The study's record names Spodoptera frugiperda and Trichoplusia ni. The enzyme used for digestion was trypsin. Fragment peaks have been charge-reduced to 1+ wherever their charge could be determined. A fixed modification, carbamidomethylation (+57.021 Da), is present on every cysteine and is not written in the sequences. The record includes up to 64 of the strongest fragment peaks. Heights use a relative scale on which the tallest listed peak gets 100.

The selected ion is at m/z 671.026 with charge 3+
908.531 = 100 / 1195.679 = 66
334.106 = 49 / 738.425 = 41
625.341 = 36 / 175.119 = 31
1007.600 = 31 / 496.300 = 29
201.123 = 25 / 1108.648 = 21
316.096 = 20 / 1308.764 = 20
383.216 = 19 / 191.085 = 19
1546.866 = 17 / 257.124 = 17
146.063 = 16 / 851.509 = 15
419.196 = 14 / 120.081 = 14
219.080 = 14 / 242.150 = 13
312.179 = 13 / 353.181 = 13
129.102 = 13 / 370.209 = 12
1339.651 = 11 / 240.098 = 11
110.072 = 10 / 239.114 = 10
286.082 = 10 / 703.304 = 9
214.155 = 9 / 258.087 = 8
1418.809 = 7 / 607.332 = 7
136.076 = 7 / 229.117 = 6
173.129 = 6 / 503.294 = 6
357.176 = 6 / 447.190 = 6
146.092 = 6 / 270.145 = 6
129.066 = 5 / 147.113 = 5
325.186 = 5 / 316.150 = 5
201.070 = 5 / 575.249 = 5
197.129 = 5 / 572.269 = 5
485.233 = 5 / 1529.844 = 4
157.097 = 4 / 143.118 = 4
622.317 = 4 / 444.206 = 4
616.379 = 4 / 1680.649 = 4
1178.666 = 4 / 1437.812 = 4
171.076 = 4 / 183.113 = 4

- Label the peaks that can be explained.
  175.119 = y1, 312.179 = y2, 383.216 = y3, 496.300 = y4, 625.341 = y5, 738.425 = y6, 851.509 = y7, 908.531 = y8, 1007.600 = y9, 1108.648 = y10, 1195.679 = y11, 1308.764 = y12, 219.080 = b2, 334.106 = b3, 447.190 = b4, 575.249 = b5, 703.304 = b6, 607.332 = y5-H2O, 1418.809 = y13-H2O, 1546.866 = y14-H2O, 201.070 = b2-H2O, 316.096 = b3-H2O, 191.085 = a2, 419.196 = a4, 129.102 = int VG-CO, 157.097 = int VG, 173.129 = int IS-CO, 183.113 = int IS-H2O, 201.123 = int IS, 214.155 = int IQ-CO, 229.117 = int DI, 242.150 = int IQ, 257.124 = int QQ, 316.150 = int SDI, 357.176 = int DIQ, 370.209 = int IQQ, 444.206 = int SDIQ, 485.233 = int DIQQ, 110.072 = immonium H

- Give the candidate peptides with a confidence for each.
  {"MSDIQQISTVGLLELAHR": 0.99}

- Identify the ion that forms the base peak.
  The signal at m/z 908.531 is annotated y8: the last 8 residues (GLLELAHR), charge 1+.

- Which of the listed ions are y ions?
  y1, y2, y3, y4, y5, y6, y7, y8, y9, y10, y11 and y12.

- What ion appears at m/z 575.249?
  That peak, m/z 575.249, is b5: the first 5 residues (MSDIQ), charge 1+.

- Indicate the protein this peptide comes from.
  protein O-GlcNAc transferase (LOC118276516, A0A2H1VIU1, Spodoptera frugiperda), residues 40 to 57.